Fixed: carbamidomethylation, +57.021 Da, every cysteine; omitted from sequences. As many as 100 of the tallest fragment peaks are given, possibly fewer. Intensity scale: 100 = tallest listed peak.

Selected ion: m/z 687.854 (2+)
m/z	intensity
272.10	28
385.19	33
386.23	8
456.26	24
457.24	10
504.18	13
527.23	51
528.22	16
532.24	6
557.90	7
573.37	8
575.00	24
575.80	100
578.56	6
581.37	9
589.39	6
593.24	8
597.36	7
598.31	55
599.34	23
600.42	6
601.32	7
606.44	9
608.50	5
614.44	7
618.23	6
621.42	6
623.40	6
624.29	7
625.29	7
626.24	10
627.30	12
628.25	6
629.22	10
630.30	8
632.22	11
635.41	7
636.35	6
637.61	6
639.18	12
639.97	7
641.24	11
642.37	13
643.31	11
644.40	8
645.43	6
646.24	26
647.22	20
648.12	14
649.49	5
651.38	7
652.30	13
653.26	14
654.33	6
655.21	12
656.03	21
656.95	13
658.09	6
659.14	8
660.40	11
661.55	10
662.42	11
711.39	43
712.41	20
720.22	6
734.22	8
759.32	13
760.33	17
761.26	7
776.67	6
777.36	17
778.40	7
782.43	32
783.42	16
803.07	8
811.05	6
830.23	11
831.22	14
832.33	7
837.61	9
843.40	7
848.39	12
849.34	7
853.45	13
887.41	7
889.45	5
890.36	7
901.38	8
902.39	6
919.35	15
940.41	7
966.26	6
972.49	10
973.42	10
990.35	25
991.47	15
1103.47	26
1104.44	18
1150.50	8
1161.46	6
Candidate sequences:
1) EYNDAALAAAIPR | 99%
Formula: C60H95N17O20 | Theoretical neutral mass: 1373.6939 Da | Explained intensity: 49% | Backbone bonds with an ion: 9 of 12 | Protein: Glycerate kinase (TCDM_06036, V5AXK4) | Observed mass: 1373.693 Da
Matched peaks:
272.10 y2+
385.19 y3+
386.23 y3+ 13C
456.26 y4+
457.24 y4+ 13C
504.18 b4-H2O+
527.23 y5+
528.22 y5+ 13C
593.24 b5+
598.31 y6+
599.34 y6+ 13C
623.40 y12++
646.24 b6-H2O+
711.39 y7+
712.41 y7+ 13C
759.32 b7-H2O+
760.33 b7-NH3+
761.26 b7-NH3+ 13C
777.36 b7+
778.40 b7+ 13C
782.43 y8+
783.42 y8+ 13C
830.23 b8-H2O+
831.22 b8-NH3+
832.33 b8-NH3+ 13C
848.39 b8+
849.34 b8+ 13C
853.45 y9+
901.38 b9-H2O+
919.35 b9+
990.35 b10+
991.47 b10+ 13C
1103.47 b11+
1104.44 b11+ 13C

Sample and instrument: The sample was obtained from Trypanosoma cruzi Dm28c. Experimental condition: strain: Dm28c; treatment: pull-down bait TcSub2. Proteolytic enzyme: trypsin. Instrument | LTQ Orbitrap XL ETD. Fragment masses are of low resolution, good to about 0.5 m/z.